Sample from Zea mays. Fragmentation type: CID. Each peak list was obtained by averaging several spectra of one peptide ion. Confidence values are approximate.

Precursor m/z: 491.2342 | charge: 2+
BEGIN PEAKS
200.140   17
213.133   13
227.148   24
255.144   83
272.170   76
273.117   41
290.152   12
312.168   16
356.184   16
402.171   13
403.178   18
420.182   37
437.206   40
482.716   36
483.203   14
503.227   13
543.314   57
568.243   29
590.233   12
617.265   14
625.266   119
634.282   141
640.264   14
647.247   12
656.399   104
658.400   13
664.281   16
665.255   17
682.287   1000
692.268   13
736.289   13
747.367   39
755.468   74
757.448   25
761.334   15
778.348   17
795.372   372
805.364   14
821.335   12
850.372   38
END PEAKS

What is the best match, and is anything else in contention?
WLGGMFDR
Reliability: firm, 99%

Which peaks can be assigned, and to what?
682.287 -> y6, 795.372 -> y7, 625.266 -> y5, 272.170 -> a2, 273.117 -> y2-NH3, 437.206 -> y3, 420.182 -> y3-NH3, 482.716 -> p-NH3++, 568.243 -> y4, 778.348 -> y7-NH3, 665.255 -> y6-NH3, 664.281 -> y6-H2O

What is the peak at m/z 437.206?
The signal at m/z 437.206 is annotated y3: the last 3 residues (FDR), charge 1+.

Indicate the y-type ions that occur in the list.
y3, y4, y5, y6 and y7.

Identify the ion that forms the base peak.
The m/z 682.287 peak is y6, meaning the last 6 residues (GGMFDR), charge 1+.